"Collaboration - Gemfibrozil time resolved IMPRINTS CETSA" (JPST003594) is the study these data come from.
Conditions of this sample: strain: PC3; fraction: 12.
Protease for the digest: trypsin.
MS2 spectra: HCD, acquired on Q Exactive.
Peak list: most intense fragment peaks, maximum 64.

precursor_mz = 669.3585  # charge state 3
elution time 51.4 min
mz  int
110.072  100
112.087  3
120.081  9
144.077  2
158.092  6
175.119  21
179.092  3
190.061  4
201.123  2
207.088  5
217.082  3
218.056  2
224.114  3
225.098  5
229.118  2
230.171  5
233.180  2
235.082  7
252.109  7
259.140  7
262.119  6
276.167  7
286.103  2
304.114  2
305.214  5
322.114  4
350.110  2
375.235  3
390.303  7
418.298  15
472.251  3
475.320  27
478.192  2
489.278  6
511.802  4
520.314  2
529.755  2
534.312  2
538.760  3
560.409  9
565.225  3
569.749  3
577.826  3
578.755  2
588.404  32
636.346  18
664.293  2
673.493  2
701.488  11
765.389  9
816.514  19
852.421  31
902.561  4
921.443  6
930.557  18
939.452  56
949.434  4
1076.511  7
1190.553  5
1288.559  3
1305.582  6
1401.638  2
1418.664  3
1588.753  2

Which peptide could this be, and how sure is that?
(tmtpro)-LGLLDNHSSEFNVTR - 99%

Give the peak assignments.
110.07 -> immonium H, 939.45 -> y8, 588.40 -> b3, 852.42 -> y7, 475.32 -> b2, 175.12 -> y1, 816.51 -> b5, 930.56 -> b6, 636.35 -> y5, 418.30 -> b1, 701.49 -> b4, 120.08 -> immonium F, 560.41 -> a3, 765.39 -> y6, 1076.51 -> y9, 252.11 -> internal NH, 390.30 -> a1, 259.14 -> y2-NH3, 276.17 -> y2, 489.28 -> y4, 921.44 -> y8-H2O, 158.09 -> y1-NH3, 1305.58 -> y11, 262.12 -> internal FN, 1190.55 -> y10, 207.09 -> internal HS-H2O, 305.21 -> intact tag, 225.10 -> internal HS, 902.56 -> a6, 224.11 -> internal NH-CO, 472.25 -> y4-NH3, 1418.66 -> y12, 375.24 -> y3, 1288.56 -> y11-NH3, 112.09 -> immonium R-NH3, 577.83 -> b8++, 217.08 -> internal SE, 538.76 -> y9++, 229.12 -> internal LD, 534.31 -> b7++, 529.76 -> y9-H2O++, 673.49 -> a4, 286.10 -> internal SSE-H2O, 304.11 -> internal SSE, 201.12 -> internal VT, 478.19 -> internal SEFN, 1401.64 -> y12-NH3

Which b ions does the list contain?
b1, b2, b3, b4, b5, b6, b7 and b8.

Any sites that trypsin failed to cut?
No, none.